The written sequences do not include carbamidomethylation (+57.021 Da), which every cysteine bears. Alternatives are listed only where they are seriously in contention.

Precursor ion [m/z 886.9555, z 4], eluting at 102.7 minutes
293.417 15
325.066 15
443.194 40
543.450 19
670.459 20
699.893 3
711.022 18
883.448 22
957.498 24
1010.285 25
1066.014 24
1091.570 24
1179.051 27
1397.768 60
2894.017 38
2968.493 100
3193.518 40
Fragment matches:
670.459  y6+
1397.768  y13+
1091.570  y19++
2968.493  y27+
1066.014  b19-NH3++
Plausible peptides:
  QFTTVVADSGDIESIRHYQPQDATTNPSLLLK (confidence 60%)
Measured neutral mass: 3543.793 Da

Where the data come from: Taxonomy: Salmonella enterica subsp. enterica serovar Typhimurium str. 14028S. The sample: strain: 14028s (NCTC 12023); genotype: wild type; material: whole cell lysate; treatment: growth temperature 20 °C; medium: LB medium. Protease: trypsin. The mass spectrometer used for acquisition was Q Exactive.